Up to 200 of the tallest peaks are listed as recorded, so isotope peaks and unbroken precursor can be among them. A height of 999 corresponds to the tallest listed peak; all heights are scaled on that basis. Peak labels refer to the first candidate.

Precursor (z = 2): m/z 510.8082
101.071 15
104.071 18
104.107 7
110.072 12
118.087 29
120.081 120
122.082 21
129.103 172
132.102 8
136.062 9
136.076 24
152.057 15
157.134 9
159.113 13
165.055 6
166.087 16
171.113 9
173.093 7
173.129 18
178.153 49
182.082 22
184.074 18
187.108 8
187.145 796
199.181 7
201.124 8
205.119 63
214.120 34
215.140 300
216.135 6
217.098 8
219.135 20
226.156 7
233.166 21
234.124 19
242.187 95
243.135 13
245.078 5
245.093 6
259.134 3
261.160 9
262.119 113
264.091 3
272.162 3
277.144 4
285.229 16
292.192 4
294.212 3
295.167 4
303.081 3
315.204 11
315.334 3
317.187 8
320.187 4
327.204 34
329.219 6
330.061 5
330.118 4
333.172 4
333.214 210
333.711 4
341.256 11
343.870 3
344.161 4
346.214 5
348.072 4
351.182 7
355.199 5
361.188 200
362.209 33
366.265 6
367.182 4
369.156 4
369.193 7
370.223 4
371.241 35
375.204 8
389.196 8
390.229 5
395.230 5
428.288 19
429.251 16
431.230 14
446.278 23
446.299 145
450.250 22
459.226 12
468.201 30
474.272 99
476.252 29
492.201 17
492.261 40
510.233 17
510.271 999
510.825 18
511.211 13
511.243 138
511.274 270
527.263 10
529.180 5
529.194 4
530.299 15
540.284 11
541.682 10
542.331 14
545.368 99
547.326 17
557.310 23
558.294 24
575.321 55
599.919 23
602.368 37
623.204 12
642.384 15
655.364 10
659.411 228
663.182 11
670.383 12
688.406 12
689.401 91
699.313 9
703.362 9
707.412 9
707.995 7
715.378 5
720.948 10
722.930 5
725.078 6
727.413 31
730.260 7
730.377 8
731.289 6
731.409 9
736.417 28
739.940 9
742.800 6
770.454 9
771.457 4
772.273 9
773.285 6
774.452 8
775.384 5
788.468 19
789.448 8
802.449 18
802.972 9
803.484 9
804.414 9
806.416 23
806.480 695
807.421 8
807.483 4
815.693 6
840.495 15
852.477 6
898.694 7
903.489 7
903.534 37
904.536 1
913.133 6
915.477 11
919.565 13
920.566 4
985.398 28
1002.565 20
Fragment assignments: 118.087: y1, 205.119: y2, 333.214: y3, 446.299: y4, 545.368: y5, 659.411: y6, 806.480: y7, 919.565: y8, 215.140: b2, 362.209: b3, 476.252: b4, 575.321: b5, 688.406: b6, 903.534: b8, 187.108: y2-18, 315.204: y3-18, 428.288: y4-18, 642.384: y6-17, 788.468: y7-18, 789.448: y7-17, 395.230: y7-17^2, 459.226: b4-17, 557.310: b5-18, 558.294: b5-17, 187.145: a2, 547.326: a5, 214.120: internal NV, 216.135: internal KS, 233.166: internal LF-28, 234.124: internal FN-28, 242.187: internal IK, 261.160: internal LF, 262.119: internal FN, 327.204: internal NVI, 329.219: internal IKS, 341.256: internal VIK, 361.188: internal FNV, 375.204: internal LFN, 474.272: internal LFNV, 120.081: imm(F), 807.483: y7 iso1, 904.536: b8 iso1, 920.566: y8 iso1
Suggested sequence: TLFNVIKSV
Certainty: very high, 99%
Monoisotopic mass: 1019.6015 Da; Error: +0.3 ppm; Intensity explained: 55%; Backbone bonds with an ion: 8 of 8; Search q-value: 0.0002; From protein: Inositol 1,4,5-trisphosphate-gated calcium channel ITPR3 (ITPR3, Q14573); Species: Homo sapiens; Measured neutral mass: 1019.602 Da; Order taken from the database: none

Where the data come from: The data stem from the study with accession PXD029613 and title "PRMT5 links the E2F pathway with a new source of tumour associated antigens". This one is from Homo sapiens. Recorded for this sample: strain: HCT116; material: colon cancer cells. Measurement was carried out with no protease digestion. Data were collected on Orbitrap Fusion Lumos.